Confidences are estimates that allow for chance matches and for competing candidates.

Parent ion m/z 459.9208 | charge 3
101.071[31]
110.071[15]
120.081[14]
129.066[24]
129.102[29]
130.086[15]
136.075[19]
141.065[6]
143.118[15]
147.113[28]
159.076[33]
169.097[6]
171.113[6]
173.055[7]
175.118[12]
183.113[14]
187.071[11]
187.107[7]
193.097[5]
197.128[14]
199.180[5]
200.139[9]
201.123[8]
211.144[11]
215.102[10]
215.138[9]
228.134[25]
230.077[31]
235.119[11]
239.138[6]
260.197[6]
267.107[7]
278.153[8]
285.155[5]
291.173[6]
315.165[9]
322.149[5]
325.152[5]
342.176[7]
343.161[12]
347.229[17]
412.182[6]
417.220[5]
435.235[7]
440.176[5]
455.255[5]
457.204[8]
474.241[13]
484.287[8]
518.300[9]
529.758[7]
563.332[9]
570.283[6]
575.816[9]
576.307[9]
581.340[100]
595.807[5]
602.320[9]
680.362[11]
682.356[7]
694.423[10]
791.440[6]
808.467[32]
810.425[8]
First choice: GAVDGGLNIPHSLK
Confidence: high
Mods: none
Theoretical neutral mass: 1376.7412 Da
Backbone bonds with an ion: 11 of 13
Protein: Large ribosomal subunit protein uL18 (A0A7M7GB40)
Protein positions: 165-178
Residues the ladder does not order: G1-A2
Annotated peaks: [(101.071, "a2"), (110.071, "immonium H"), (129.066, "b2"), (129.102, "y1-H2O"), (130.086, "y1-NH3"), (143.118, "internal-AV-CO"), (147.113, "y1"), (171.113, "internal-AV"), (173.055, "internal-DG"), (183.113, "internal-SL-H2O"), (187.107, "internal-VD-CO"), (200.139, "a3"), (201.123, "internal-SL"), (211.144, "internal-IP"), (215.102, "internal-VD"), (228.134, "b3"), (230.077, "internal-DGG"), (235.119, "internal-PH"), (260.197, "y2"), (285.155, "internal-GLN"), (291.173, "y5++"), (315.165, "a4"), (322.149, "internal-PHS"), (325.152, "b4-H2O"), (342.176, "internal-GGLN"), (343.161, "b4"), (347.229, "y3"), (435.235, "internal-IPHS"), (457.204, "b6"), (484.287, "y4"), (518.300, "y10++"), (563.332, "y5-H2O"), (570.283, "b7"), (575.816, "y11++"), (581.340, "y5"), (694.423, "y6"), (791.440, "y7-NH3"), (808.467, "y7")]

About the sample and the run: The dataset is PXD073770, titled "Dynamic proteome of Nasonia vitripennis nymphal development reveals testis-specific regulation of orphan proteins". Origin (species): Nasonia vitripennis. Peptides were produced with trypsin as the protease. Acquisition was done on Q Exactive HF.